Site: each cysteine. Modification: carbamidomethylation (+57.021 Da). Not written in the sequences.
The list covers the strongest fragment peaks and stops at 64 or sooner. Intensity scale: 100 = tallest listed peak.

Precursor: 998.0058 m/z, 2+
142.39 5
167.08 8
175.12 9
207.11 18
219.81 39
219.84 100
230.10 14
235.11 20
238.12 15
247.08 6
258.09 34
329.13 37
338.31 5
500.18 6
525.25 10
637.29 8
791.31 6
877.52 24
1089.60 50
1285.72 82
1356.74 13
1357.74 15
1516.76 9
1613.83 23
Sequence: SFFPCAPVPDFVETLIR
ID confidence: 99%
Competing matches: n/a
Molecular formula: C94H139N21O25S
Theoretical neutral mass: 1993.9972 Da
Bond coverage: 7 of 16
Source protein: Rhoptry protein ROP5 (TGVEG_442220, V4Z6U8)
Location: 488-504
Organism: Toxoplasma gondii
Observed mass: 1993.997 Da
Peptide ends: one end was not made by the enzyme
Order taken from the database: S1-F2, P4-C5, P7-V8, P9-D10, F11-I16
Fragment ions: 175.12 y1 | 207.11 a2 | 230.10 internal-PC-CO | 235.11 b2 | 258.09 internal-PC | 329.13 internal-PCA | 525.25 internal-PCAPV | 877.52 y7 | 1089.60 y9 | 1285.72 y11 | 1356.74 y12 | 1357.74 y12 M+1 | 1613.83 y14

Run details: The origin of the sample is Toxoplasma gondii RH. Recorded for this sample: strain: RH TIR1; material: tachyzoites grown in human foreskin fibroblasts; genotype: parental (RHTIR1); treatment: no auxin (IAA); time: 48 h post-infection; extract: anti-HA immunoprecipitate. Protease for the digest: trypsin. The peptide ions were fragmented by HCD; the mass spectrometer was Q Exactive HF.